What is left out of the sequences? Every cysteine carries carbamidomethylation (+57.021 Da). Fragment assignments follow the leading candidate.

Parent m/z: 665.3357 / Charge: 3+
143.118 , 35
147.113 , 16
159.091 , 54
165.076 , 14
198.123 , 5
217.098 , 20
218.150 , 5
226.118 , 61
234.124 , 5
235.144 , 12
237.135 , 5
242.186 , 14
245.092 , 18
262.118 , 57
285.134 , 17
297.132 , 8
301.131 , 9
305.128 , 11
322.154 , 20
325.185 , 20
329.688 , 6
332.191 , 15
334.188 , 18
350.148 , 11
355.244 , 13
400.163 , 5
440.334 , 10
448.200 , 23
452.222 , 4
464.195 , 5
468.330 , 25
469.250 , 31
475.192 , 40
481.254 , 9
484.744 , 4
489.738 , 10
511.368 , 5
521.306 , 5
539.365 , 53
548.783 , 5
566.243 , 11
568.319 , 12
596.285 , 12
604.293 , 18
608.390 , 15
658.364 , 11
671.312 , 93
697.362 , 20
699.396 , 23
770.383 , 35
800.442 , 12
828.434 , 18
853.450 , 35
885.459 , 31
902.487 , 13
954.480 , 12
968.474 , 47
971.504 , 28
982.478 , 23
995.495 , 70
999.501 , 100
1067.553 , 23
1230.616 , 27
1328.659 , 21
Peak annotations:
475.192: y4+
671.312: y6+ +PV
770.383: y7+ +V
995.495: y9+ +PQ
355.244: b3+ +RVV
468.330: b4+ +I
539.365: b5+ +A
699.396: b6+ +C
828.434: b7+ +E
885.459: b8+ +G
999.501: b9+ +N
548.783: b10++ +P
489.738: y9-NH3++
982.478: b9-NH3+
604.293: b11-NH3++
440.334: a4+
511.368: a5+
800.442: a7+
971.504: a9+
198.123: int PQ-CO
226.118: int PQ
237.135: int VH
285.134: int HF
325.185: int PQV
334.188: int PVH
400.163: int HFD
481.254: int PVHF
521.306: int PQVPV
596.285: int PVHFD
658.364: int PQVPVH
Peptide matches:
#1 RVVIACEGNPQVPVHFDG (0.99)
Chemical formula: C87H136N26O26S
Theoretical neutral mass: 1992.9840 Da
Intensity explained: 55%
Bond coverage: 11 of 17
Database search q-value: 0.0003
Order not fixed by the main ion series: R1-V3, P13-V14, H15-G18

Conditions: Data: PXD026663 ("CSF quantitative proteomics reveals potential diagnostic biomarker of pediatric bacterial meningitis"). The biological material was derived from Homo sapiens. Label-free proteomics of cerebrospinal fluid from children with bacterial meningitis, viral meningitis and non-infected hospital controls. The aim is to find proteins that distinguish bacterial meningitis from the other groups as diagnostic biomarkers. Protease: trypsin. Acquisition instrument: Q Exactive. The software merged each recognised isotope cluster into one peak at charge 1.